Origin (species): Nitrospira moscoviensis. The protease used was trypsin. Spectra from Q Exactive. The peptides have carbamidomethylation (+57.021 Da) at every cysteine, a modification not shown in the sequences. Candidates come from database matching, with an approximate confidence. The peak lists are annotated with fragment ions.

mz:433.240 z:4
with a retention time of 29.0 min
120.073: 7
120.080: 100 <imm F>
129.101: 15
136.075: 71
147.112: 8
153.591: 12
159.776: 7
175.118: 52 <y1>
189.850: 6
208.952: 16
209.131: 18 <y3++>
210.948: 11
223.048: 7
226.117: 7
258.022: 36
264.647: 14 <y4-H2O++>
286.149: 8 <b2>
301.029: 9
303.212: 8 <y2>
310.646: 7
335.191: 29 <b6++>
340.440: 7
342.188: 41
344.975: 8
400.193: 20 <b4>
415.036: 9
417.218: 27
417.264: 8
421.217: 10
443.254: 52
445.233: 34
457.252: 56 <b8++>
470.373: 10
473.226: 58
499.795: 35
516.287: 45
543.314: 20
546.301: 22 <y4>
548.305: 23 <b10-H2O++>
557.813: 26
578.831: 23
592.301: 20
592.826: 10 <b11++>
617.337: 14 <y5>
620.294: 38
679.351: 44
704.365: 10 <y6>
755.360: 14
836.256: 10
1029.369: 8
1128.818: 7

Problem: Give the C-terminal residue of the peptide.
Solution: R (arginine).

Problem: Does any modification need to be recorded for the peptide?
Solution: Nope.

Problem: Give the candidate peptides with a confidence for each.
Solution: REGGLRPFISAENKR
Confidence: firm
Other contenders: none
Further peaks fit a co-eluting peptide: RANMFYVNQR [z=3] - b3 342.19, y3 417.22, b4 473.23, y4 516.29, b5 620.29, y5 679.35